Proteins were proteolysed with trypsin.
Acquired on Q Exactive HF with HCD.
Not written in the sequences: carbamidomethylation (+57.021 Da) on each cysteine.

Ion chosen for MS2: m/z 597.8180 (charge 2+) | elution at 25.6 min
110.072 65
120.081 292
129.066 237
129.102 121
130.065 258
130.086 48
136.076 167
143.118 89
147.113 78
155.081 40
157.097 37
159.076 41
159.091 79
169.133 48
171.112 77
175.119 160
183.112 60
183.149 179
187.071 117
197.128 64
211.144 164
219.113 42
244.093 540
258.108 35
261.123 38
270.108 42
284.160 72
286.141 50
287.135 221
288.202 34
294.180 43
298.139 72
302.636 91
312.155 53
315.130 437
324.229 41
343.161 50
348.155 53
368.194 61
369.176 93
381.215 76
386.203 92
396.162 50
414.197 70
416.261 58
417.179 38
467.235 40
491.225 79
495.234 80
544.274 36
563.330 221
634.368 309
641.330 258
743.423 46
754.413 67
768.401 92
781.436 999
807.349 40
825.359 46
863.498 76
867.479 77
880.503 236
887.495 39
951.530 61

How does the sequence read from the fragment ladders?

With m/z 597.8180 and charge 2+, the precursor has a neutral mass of 1193.621 Da.

y series | from C-terminus | start H2O + H+ (19.018):
y1 175.119: +156.101 = R
y2 288.202: +113.083 = L/I
y3 416.261: +128.059 = Q
y4 563.330: +147.069 = F
y5 634.368: +71.038 = A
y6 781.436: +147.068 = F
y7 880.503: +99.067 = V
From the final y ion to the full peptide (MH+): 314.13 = tentatively Q + W, order unknown

b ions: N-terminus first, starting mass one proton (1.007):
b ion 129.066: +128.059 = tentatively Q, or A + G, order unknown
b ion 244.093: +115.027 = D
b ion 315.130: +71.037 = A
b ion 414.197: +99.067 = V

Result: <128.059>DAVFAFQLR, incomplete where a mass is shown. Each L may be isoleucine.

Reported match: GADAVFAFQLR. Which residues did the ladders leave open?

128.059 Da is GA, whose residues add up to 128.059.
The whole peptide comes to 1193.619 Da, against 1193.621 measured.

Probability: 0.99
Fragment ions:
- immonium F, 120.08
- b(2)+, 129.07
- int. AV-CO, 143.12
- int. AD-CO, 159.08
- int. AV, 171.11
- y(1)+, 175.12
- int. AD, 187.07
- int. FA, 219.11
- b(3)+, 244.09
- int. ADA, 258.11
- int. DAV, 286.14
- a(4)+, 287.14
- y(2)+, 288.20
- b(4)+, 315.13
- a(5)+, 386.20
- b(5)+, 414.20
- y(3)+, 416.26
- y(4)+, 563.33
- y(5)+, 634.37
- y(6)+, 781.44
- y(7)+, 880.50